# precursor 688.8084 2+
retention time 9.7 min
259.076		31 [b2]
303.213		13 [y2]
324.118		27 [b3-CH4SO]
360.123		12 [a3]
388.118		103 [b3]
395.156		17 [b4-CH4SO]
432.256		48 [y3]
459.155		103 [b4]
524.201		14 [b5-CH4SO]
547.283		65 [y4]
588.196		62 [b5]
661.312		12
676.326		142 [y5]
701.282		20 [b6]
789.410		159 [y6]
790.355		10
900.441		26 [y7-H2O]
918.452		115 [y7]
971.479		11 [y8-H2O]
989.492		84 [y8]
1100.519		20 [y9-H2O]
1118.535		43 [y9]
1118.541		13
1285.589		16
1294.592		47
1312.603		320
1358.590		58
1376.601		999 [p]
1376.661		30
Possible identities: {"(pyro)-EM(ox)EAELEDERK": "90%"}
Molecular formula: C55H89N15O24S
Theoretical neutral mass: 1375.5926 Da
Share of listed intensity explained: 81%
Bonds covered: 8 of 10
Organism: Mus musculus
Precursor neutral mass: 1375.602 Da
Order not fixed by the main ion series: E1-M2, R10-K11

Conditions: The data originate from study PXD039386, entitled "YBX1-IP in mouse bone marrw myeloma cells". Source organism: Mus musculus. Proteins were cut into peptides with trypsin. Mass spectrometer: Q Exactive HF. Fragmentation method: CID.